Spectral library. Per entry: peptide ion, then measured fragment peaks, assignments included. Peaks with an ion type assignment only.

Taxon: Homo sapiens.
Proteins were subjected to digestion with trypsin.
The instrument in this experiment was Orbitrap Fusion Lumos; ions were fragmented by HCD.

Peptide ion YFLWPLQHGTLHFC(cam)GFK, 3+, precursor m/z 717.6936
1. (159.092,128) "immonium W"
2. (211.143,61) "internal PL"
3. (242.149,55) "internal LQ"
4. (272.174,59) "internal LW-CO"
5. (283.144,731) "a_2"
6. (300.170,116) "internal LW"
7. (311.139,589) "b_2"
8. (339.203,155) "internal PLQ"
9. (424.223,185) "b_3"
10. (511.232,79) "y_4"
11. (657.811,135) "y_11-NH3(2+)"
12. (658.308,249) "y_5"
13. (666.317,65) "y_11(2+)"
14. (762.380,56) "y_13-H2O(2+)"
15. (762.882,99) "y_13-NH3(2+)"
16. (771.389,999) "y_13(2+)"
17. (795.360,90) "y_6"
18. (855.914,62) "y_14-NH3(2+)"
19. (864.430,341) "y_14(2+)"
20. (920.972,136) "y_15(2+)"
21. (1066.513,204) "y_9"
22. (1203.574,267) "y_10"
23. (1314.594,72) "y_11-NH3"
24. (1541.759,101) "y_13"
Confidence in the match: near certain, 99%